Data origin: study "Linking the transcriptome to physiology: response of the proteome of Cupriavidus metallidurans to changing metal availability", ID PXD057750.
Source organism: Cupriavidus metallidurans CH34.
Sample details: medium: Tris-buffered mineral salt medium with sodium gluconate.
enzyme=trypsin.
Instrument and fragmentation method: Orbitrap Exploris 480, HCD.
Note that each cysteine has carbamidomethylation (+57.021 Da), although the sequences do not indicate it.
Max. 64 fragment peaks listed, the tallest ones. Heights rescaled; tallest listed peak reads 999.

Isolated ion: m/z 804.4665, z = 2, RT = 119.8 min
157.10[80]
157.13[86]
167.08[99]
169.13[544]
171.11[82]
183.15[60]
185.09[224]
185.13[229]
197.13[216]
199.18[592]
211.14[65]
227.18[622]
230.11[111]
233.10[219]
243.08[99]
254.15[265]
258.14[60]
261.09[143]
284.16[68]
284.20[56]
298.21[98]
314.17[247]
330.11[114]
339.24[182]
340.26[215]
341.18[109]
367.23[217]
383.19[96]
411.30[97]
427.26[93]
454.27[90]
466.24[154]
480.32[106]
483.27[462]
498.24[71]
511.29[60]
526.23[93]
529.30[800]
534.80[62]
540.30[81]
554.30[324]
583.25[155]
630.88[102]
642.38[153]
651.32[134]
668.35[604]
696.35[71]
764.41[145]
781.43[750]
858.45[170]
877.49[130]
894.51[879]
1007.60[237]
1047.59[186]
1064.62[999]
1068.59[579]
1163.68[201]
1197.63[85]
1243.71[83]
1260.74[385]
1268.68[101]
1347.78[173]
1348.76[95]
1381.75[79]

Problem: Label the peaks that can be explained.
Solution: 529.30 y5, 642.38 y6 +L, 858.45 y8 +SE, 1068.59 y10 +PL, 534.80 y10^2, 1197.63 y11 +E, 1268.68 y12 +A, 1381.75 y13 +L, 227.18 b2 +II, 340.26 b3 +L, 411.30 b4 +A, 258.14 y2-H2O, 511.29 y5-H2O, 199.18 a2, 254.15 int PGV, 298.21 int ILA, 314.17 int LAE, 367.23 int LPGV, 383.19 int PGVE, 427.26 int ILAE, 540.30 int PLSEL

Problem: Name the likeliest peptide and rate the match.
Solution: IILAEPLSELPGVEK, probability 0.99

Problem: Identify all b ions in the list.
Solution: b2, b3 and b4.

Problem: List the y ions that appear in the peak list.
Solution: y5, y6, y8, y10, y11, y12 and y13.

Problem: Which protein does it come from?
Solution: Acetylornithine deacetylase/succinyl-diaminopimelate desuccinylase related protein (Rmet_3442, Q1LHR2), residues 327 to 341.